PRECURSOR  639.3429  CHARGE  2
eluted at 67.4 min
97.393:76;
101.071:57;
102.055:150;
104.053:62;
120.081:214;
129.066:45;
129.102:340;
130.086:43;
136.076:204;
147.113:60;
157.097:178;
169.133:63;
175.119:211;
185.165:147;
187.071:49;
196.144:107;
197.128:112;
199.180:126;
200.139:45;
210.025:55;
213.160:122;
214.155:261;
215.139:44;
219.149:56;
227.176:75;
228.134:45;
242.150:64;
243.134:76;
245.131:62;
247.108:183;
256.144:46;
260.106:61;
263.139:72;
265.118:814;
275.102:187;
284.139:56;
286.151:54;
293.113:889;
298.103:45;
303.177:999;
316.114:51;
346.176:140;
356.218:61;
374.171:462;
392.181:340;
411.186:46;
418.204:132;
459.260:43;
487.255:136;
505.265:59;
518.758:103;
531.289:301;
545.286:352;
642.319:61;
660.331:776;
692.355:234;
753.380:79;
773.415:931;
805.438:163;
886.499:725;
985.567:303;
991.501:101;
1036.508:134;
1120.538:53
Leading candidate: EYVLLELDQR - 0.99
Calculated monoisotopic mass: 1276.6663 Da
Backbone bonds with an ion: 8 of 9
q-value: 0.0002
Measured neutral mass: 1276.671 Da
Order taken from the database: E1-Y2
Annotation: 303.177 -> y2; 773.415 -> y6; 293.113 -> b2; 265.118 -> a2; 660.331 -> y5; 886.499 -> y7; 374.171 -> b3-H2O; 392.181 -> b3; 985.567 -> y8; 531.289 -> y4; 175.119 -> y1; 136.076 -> immonium Y; 275.102 -> b2-H2O; 102.055 -> a1; 185.165 -> internal VL-CO; 487.255 -> b4-H2O; 418.204 -> y3; 199.180 -> internal LL-CO; 213.160 -> internal VL; 243.134 -> internal LE; 227.176 -> internal LL; 263.139 -> internal YV; 356.218 -> internal LLE; 642.319 -> y5-H2O; 505.265 -> b4; 101.071 -> immonium Q; 286.151 -> y2-NH3; 215.139 -> internal LE-CO

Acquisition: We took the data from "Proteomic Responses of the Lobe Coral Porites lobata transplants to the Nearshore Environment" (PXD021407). Sample from Porites lobata. Sample details: material: coral fragment; extract: host S9 post-mitochondrial protein fraction, tryptic digest. The proteins underwent trypsin digestion. The peptide ions were fragmented by HCD; the mass spectrometer was Q Exactive.